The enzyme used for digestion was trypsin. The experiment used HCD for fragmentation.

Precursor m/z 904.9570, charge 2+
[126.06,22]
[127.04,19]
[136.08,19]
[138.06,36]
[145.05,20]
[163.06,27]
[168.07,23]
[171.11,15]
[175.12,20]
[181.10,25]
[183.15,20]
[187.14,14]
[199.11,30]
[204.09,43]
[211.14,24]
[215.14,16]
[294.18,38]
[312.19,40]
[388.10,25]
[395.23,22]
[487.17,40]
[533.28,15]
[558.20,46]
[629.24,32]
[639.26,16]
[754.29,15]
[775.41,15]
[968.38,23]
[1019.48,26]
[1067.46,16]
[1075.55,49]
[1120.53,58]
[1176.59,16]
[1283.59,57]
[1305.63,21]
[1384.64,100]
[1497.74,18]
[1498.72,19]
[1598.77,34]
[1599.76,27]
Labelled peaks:
y1	175.12
y4	533.28
y6	775.41
y8	1019.48
y9	1120.53
y10	1283.59
y11	1384.64
y12	1497.74
y13	1598.77
b2	211.14
b3	312.19
b3-H2O	294.18
a2	183.15
internal PT-CO	171.11
internal PT-H2O	181.10
internal TI-CO	187.14
internal PT	199.11
internal TI	215.14
Y immonium	136.08
Rank 1: IPTITYTDEEIATWR
Conf.: very strong
Mods: none; Formula: C82H125N19O27; Calculated mass: 1807.8992 Da; Share of listed intensity explained: 51%; Bond coverage: 9 of 14; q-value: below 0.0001; Measured neutral mass: 1807.899 Da